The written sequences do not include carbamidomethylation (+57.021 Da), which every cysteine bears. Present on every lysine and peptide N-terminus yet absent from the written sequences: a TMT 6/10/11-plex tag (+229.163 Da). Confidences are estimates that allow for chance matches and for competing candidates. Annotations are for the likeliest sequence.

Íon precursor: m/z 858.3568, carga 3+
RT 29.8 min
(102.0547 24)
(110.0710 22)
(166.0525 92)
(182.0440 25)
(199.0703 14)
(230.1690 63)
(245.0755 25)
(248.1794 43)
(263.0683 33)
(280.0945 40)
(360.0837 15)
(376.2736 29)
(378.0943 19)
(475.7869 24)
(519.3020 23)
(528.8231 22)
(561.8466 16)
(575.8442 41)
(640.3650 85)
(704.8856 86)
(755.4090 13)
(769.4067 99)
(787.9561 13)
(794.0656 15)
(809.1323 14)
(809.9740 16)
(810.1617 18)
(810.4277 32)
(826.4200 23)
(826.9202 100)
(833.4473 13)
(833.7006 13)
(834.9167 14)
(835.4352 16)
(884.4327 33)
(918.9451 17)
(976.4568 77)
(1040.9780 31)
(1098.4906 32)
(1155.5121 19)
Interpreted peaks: 166.0525 (y1 +M(+15.99)); 280.0945 (y2 +N); 475.7869 (b4++); 519.3020 (b5++ +S); 575.8442 (b6++ +L); 640.3650 (b7++ +E); 704.8856 (b8++ +E); 769.4067 (b9++ +E); 826.9202 (b10++ +D); 884.4327 (b11++ +D); 263.0683 (y2-NH3); 378.0943 (y3-NH3); 918.9451 (b12-H3PO4++); 976.4568 (b13-H3PO4++); 1040.9780 (b14-H3PO4++); 1098.4906 (b15-H3PO4++); 1155.5121 (b16-H3PO4++); 245.0755 (int. ED); 102.0547 (Imm-E); 230.1690 (intact tag)
Rank 1: YAKESLEEEDDS(+79.97)DEDNM(+15.99), near certain
Formula: C96[13C]8H160N21[15N]2O48PS
Calculated monoisotopic mass: 2572.0454 Da
Matched intensity: 71%
Bonds covered: 10 of 16
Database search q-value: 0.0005
Source protein: Proteasome subunit alpha type (psma3, Q4V918)
Protein's organism: Danio rerio
Observed mass: 2572.049 Da
Residues whose order the peaks leave open: Y1-E4, S12-D15

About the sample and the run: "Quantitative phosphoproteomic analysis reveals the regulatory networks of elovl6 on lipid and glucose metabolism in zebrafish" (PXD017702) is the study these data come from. Source organism: Danio rerio. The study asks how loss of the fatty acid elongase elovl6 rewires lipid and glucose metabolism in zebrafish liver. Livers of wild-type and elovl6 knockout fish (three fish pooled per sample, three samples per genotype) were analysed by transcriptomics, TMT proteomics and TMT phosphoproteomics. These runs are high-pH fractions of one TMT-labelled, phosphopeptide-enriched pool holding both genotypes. The sample: material: liver; extract: IMAC phosphopeptide enrichment; tmt mix: wild type and elovl6 knockout livers. The digesting enzyme was trypsin. Instrument = Q Exactive Plus; fragmentation = HCD.